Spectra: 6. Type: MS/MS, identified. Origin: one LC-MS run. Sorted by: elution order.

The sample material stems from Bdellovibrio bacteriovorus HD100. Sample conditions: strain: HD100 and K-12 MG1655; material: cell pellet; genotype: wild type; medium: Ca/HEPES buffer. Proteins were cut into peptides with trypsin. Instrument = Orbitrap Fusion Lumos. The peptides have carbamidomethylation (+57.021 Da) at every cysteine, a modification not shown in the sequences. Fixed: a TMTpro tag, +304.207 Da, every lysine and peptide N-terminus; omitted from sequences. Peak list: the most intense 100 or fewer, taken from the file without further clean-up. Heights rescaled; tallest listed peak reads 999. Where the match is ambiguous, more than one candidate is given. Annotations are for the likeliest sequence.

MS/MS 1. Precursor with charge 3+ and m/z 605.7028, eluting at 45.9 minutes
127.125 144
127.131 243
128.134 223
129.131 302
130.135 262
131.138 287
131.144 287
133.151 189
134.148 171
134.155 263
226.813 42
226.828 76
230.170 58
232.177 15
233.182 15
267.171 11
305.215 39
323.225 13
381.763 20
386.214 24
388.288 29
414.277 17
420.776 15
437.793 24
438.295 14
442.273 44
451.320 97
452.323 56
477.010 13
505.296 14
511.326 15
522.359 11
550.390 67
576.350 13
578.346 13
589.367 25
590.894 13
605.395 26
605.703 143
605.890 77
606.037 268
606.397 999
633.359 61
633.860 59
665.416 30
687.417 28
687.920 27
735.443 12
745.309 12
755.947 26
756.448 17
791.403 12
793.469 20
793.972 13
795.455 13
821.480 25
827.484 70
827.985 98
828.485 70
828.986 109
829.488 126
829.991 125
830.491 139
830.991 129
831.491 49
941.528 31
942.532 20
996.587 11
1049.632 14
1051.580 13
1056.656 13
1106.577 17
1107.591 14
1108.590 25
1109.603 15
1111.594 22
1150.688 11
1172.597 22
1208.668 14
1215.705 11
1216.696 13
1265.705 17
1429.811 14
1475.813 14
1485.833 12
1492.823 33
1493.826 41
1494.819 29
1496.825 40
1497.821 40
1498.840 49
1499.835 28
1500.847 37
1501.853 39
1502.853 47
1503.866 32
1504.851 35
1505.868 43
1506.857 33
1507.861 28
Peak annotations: 129.131: reporter, 131.144: reporter, 131.138: reporter, 606.037: precursor^3 13C, 134.155: reporter, 130.135: reporter, 127.131: reporter, 128.134: reporter, 133.151: reporter, 134.148: reporter, 127.125: reporter, 605.703: precursor^3, 451.320: y1, 550.390: y2, 633.359: b5^2, 633.860: b5^2 13C, 452.323: y1 13C, 442.273: b1, 305.215: cleaved tag, 941.528: y5, 665.416: y3, 687.417: y6^2, 687.920: y6^2 13C, 437.793: b2^2, 942.532: y5 13C, 414.277: a1, 1265.705: b5, 511.326: b3^2, 438.295: b2^2 13C, 1150.688: b4
Potential peptides:
1. HKFEDVK (99%)
Matched intensity: 50%
Bonds covered: 6 of 6
Neutral mass: 1814.087 Da

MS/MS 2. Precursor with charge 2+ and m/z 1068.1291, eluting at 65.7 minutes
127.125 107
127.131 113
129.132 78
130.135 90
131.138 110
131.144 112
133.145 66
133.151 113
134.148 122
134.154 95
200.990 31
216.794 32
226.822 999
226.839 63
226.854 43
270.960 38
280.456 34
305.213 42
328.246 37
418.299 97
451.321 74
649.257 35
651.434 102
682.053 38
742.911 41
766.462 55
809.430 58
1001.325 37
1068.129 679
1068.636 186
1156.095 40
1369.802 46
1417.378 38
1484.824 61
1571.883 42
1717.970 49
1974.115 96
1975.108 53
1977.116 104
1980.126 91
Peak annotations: 1068.129: precursor^2, 1068.636: precursor^2 13C, 134.148: reporter, 127.131: reporter, 133.151: reporter, 131.144: reporter, 131.138: reporter, 127.125: reporter, 651.434: y3, 418.299: b1, 134.154: reporter, 130.135: reporter, 129.132: reporter, 451.321: y1, 133.145: reporter, 1484.824: b7, 809.430: b4, 766.462: y4, 1717.970: y9, 1369.802: b6, 1571.883: b8, 305.213: cleaved tag, 742.911: b7^2
Potential peptides:
1. LFEDQKDSIK (99%)
Matched intensity: 58%
Bonds covered: 6 of 9
Neutral mass: 2134.244 Da

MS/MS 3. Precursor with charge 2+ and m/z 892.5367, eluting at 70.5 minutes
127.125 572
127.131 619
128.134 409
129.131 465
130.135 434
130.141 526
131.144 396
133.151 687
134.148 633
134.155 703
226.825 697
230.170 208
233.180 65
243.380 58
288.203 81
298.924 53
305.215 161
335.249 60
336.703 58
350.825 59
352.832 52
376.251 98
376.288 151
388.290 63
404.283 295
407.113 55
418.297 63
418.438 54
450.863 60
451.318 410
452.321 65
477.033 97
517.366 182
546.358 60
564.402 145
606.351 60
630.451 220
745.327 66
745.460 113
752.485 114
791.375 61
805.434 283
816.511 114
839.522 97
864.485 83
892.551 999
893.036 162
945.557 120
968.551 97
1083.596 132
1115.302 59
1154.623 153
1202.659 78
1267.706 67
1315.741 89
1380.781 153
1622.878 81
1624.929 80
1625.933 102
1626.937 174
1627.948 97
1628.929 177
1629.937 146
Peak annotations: 134.155: reporter, 133.151: reporter, 134.148: reporter, 127.131: reporter, 127.125: reporter, 130.141: reporter, 129.131: reporter, 130.135: reporter, 451.318: y1, 128.134: reporter, 131.144: reporter, 404.283: b1, 630.451: b3, 517.366: b2, 305.215: cleaved tag, 1380.781: y10, 1154.623: y8, 376.288: a1, 564.402: y2, 1083.596: y7, 945.557: b6, 752.485: y4, 816.511: b5, 968.551: y6, 839.522: y5, 1315.741: b10-H2O, 1202.659: b9-H2O, 1267.706: y9, 452.321: y1 13C
Potential peptides:
1. VLLADESSTIK (99%)
Matched intensity: 64%
Bonds covered: 9 of 10
Neutral mass: 1783.059 Da

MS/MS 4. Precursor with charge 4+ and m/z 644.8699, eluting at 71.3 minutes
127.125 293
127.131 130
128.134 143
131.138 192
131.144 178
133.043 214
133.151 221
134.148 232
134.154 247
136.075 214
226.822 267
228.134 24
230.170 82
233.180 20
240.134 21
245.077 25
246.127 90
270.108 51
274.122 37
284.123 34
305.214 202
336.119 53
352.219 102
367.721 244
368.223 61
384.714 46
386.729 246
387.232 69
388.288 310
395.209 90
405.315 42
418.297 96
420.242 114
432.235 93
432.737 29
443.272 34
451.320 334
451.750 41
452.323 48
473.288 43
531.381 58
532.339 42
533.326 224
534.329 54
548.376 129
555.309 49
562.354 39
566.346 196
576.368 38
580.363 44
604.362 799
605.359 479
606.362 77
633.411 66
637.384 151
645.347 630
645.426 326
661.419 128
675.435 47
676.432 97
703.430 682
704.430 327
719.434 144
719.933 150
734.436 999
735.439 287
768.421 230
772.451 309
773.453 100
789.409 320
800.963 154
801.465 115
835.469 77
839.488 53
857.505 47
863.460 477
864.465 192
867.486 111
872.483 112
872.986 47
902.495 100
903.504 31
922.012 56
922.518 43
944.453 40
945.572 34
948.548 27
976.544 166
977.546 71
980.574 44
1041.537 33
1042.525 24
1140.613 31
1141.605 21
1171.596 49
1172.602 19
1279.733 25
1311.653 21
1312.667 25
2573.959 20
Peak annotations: 734.436: y4, 604.362: b3, 703.430: b4, 605.359: GDK internal, 863.460: b5, 451.320: y1, 704.430: GDKV internal, 127.125: reporter, 735.439: y4 13C, 134.154: reporter, 367.721: y4^2, 134.148: reporter, 768.421: YGDK internal, 533.326: b2, 133.151: reporter, 133.043: C(cam) immonium, 136.075: Y immonium, 305.214: cleaved tag, 566.346: y2, 131.138: reporter, 864.465: b5 13C, 131.144: reporter, 976.544: b6, 800.963: y9^2, 637.384: y3, 719.933: y8^2 13C, 719.434: y8^2, 128.134: reporter, 127.131: reporter, 801.465: y9^2 13C, 420.242: b1, 872.483: b10^2, 246.127: CI-CO internal, 835.469: a5, 606.362: GDK internal 13C, 977.546: b6 13C, 633.411: y6^2, 368.223: y4^2 13C, 922.012: b11^2, 534.329: b2 13C, 336.119: YGD internal, 452.323: y1 13C, 872.986: b10^2 13C, 857.505: y10^2, 675.435: a4, 922.518: b11^2 13C, 576.368: a3, 274.122: CI internal, 284.123: PAD internal, 948.548: a6, 1312.667: b9 13C, 1311.653: b9
Potential peptides:
1. DLAVCIYGDKVPADK (99%)
Matched intensity: 68%
Bonds covered: 13 of 14
Neutral mass: 2575.450 Da

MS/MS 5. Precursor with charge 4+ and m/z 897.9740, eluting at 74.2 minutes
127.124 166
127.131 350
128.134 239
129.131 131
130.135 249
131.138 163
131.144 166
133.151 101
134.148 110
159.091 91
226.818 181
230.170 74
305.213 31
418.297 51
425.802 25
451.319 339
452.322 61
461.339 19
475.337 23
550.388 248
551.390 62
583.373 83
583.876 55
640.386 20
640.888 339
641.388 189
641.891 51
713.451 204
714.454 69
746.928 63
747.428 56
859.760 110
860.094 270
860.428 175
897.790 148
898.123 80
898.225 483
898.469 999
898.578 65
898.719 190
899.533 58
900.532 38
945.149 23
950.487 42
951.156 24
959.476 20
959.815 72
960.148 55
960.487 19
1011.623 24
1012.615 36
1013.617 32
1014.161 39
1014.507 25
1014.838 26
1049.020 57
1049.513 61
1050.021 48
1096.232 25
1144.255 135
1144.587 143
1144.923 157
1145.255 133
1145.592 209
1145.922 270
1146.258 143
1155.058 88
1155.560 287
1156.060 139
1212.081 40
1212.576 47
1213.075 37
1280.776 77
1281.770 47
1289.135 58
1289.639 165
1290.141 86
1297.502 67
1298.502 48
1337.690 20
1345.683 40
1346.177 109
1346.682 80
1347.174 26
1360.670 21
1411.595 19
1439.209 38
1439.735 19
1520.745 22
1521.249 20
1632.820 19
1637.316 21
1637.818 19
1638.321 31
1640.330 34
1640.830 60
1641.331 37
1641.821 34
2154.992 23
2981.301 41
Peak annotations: 127.131: reporter, 451.319: y1, 640.888: b6^2, 860.094: b18^3 13C, 130.135: reporter, 550.388: y2, 128.134: reporter, 713.451: y3, 641.388: b6^2 13C, 860.428: b18^3 13C2, 127.124: reporter, 131.144: reporter, 1289.639: b18^2 13C, 131.138: reporter, 129.131: reporter, 859.760: b18^3, 134.148: reporter, 1346.177: b19^2 13C, 133.151: reporter, 159.091: W immonium, 1155.058: y17^2, 1290.141: b18^2 13C2, 583.373: b5^2, 1346.682: b19^2 13C2, 1280.776: b6, 714.454: y3 13C, 746.928: b8^2, 551.390: y2 13C, 1049.513: y15^2 13C, 452.322: y1 13C, 1289.135: b18^2, 1049.020: y15^2, 747.428: b8^2 13C, 583.876: b5^2 13C, 641.891: b6^2 13C2, 418.297: b1, 1050.021: y15^2 13C2, 1281.770: b6 13C, 1345.683: b19^2, 1012.615: y5, 1013.617: y5 13C, 305.213: cleaved tag, 1347.174: b19^2 13C3, 425.802: b2^2, 475.337: b3^2, 959.476: b20^3
Potential peptides:
1. IKVTDDPDYNRGGYGSDDLWYVK (99%)
Matched intensity: 51%
Bonds covered: 11 of 22
Neutral mass: 3587.867 Da

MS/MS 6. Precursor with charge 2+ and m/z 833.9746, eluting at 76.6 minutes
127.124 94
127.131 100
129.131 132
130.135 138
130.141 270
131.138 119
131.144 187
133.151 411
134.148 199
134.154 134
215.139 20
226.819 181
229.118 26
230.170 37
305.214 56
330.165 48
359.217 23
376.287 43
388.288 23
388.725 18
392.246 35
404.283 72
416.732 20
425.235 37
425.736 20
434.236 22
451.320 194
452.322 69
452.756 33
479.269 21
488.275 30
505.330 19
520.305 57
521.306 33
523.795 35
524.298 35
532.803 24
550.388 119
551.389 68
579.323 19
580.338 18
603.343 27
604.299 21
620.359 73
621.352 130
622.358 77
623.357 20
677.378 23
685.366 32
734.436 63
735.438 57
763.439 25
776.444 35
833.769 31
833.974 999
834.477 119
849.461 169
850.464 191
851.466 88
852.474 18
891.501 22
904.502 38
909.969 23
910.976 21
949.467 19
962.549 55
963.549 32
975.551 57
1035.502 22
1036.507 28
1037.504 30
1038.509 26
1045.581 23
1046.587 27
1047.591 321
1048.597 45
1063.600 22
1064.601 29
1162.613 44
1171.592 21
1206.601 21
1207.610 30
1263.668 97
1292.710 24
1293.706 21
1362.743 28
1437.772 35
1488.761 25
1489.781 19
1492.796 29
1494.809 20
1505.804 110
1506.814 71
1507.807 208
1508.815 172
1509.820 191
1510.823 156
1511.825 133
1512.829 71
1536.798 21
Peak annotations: 833.974: precursor^2, 133.151: reporter, 1047.591: y9, 130.141: reporter, 134.148: reporter, 131.144: reporter, 130.135: reporter, 134.154: reporter, 129.131: reporter, 834.477: precursor^2 13C, 131.138: reporter, 127.131: reporter, 1263.668: y11, 127.124: reporter, 620.359: b3, 404.283: b1, 975.551: b7, 305.214: cleaved tag, 1048.597: y9 13C, 1162.613: y10, 376.287: a1, 904.502: b6, 776.444: b5, 524.298: y9^2, 763.439: y6, 677.378: b4, 891.501: y7, 434.236: y3-NH3, 505.330: b2, 579.323: y4
Potential peptides:
1. VTDGVQALQYLR (99%)
Matched intensity: 50%
Bonds covered: 8 of 11
Neutral mass: 1665.935 Da